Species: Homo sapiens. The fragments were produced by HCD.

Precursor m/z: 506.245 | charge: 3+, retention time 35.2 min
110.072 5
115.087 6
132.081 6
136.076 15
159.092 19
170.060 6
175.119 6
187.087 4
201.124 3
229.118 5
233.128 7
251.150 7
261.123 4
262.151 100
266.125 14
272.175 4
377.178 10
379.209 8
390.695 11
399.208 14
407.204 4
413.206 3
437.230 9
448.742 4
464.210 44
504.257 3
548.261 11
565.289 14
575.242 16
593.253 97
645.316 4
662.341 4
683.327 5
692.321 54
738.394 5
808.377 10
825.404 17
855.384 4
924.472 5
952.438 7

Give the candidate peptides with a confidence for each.
1) WLHQPYVESDSR, 99%

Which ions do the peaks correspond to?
{"110.072": "imm(H)", "136.076": "imm(Y)", "159.092": "imm(W)", "175.119": "y1", "201.124": "int VE-CO", "229.118": "int VE", "233.128": "int PY-CO", "251.150": "int LH", "261.123": "int PY", "262.151": "y2", "266.125": "int HQ", "272.175": "a2", "377.178": "y3", "379.209": "int LHQ", "413.206": "b6^2", "437.230": "b3", "464.210": "y4", "548.261": "b4-NH3", "565.289": "b4", "575.242": "y5-H2O", "593.253": "y5", "645.316": "b5-NH3", "662.341": "b5", "692.321": "y6", "808.377": "b6-NH3", "825.404": "b6", "855.384": "y7", "924.472": "b7", "952.438": "y8"}

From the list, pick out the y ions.
y1, y2, y3, y4, y5, y6, y7 and y8.

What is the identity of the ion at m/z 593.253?
m/z 593.253, ion y5, the last 5 residues (ESDSR), charge 1+.

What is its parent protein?
Cyclin-dependent kinase 2-interacting protein (CINP, Q9BW66), residues 186 to 197.